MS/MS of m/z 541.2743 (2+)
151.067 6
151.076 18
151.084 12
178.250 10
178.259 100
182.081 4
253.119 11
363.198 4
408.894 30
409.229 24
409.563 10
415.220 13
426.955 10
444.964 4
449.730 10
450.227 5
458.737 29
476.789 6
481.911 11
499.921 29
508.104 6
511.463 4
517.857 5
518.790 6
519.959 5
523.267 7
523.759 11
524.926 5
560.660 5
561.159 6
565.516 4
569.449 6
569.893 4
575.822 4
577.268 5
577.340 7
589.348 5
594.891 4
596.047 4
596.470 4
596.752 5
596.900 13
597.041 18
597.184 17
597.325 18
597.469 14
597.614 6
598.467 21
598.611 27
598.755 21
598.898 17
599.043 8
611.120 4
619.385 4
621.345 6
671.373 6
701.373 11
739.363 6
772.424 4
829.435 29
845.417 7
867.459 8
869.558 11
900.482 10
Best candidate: VHVHDLQSF
Reliability: very likely
Chemical formula: C49H72N14O14
Theoretical neutral mass: 1080.5352 Da
Matched intensity: 15%
Bond coverage: 4 of 8
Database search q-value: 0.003
Source protein: Endoplasmic reticulum-Golgi intermediate compartment protein 3 (ERGIC3, Q9Y282)
Protein positions: 227-235
Neutral mass: 1080.534 Da
Stretches of unproven order: V1-H2, V3-L6
Ion assignments: 253.12 y2, 415.22 b7²⁺, 449.73 b8-H2O²⁺, 450.23 b8-NH3²⁺, 458.74 b8²⁺, 701.37 b6, 829.44 b7, 845.42 y7
Likely co-fragmented peptide: DVKGGTLTQY (2+), giving 182.08 y1, 671.37 b7, 739.36 y7, 772.42 b8, 867.46 y8, 900.48 b9

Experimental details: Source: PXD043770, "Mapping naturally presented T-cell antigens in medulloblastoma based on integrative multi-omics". Derived from Homo sapiens. Undigested sample; no protease applied. The instrument was Orbitrap Fusion Lumos, and the fragmentation method was CID.